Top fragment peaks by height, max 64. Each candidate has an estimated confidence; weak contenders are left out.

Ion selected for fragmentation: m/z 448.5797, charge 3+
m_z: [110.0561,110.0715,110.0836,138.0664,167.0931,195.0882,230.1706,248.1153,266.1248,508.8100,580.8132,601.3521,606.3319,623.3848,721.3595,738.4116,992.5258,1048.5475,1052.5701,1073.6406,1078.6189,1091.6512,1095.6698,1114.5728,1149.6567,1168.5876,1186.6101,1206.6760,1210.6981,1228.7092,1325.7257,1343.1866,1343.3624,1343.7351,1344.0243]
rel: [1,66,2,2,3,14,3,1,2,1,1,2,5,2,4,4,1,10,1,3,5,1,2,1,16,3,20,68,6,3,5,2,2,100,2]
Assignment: HGAK[+229.1629]DK[+229.1629]DD, highly likely
Monoisotopic mass: 1342.7247 Da
Share of listed intensity explained: 83%
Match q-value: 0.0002
Order taken from the database: none
Peaks accounted for:
110.0715 immonium H
167.0931 a2
195.0882 b2
230.1706 whole tag
248.1153 b3-H2O
266.1248 b3
601.3521 internal GAK[+229.1629]D
606.3319 y3
623.3848 b4
721.3595 y4
738.4116 b5
1078.6189 y5
1095.6698 b6
1149.6567 y6
1206.6760 y7
1210.6981 b7
1343.7351 p

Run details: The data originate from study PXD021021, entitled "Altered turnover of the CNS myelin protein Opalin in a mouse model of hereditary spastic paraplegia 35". Sampled organism(s): Mus musculus. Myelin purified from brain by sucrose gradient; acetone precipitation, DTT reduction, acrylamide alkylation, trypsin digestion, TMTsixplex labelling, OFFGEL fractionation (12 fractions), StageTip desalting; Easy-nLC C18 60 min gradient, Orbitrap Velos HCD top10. The sample: material: brain myelin; mixed conditions: wild type and FA2H knockout at 6, 13 and 17 months. Digestion of the proteins employed trypsin. Spectra were acquired on LTQ Orbitrap Velos. The peak lists were processed by MaxQuant, which moves fragments of known charge to their 1+ m/z.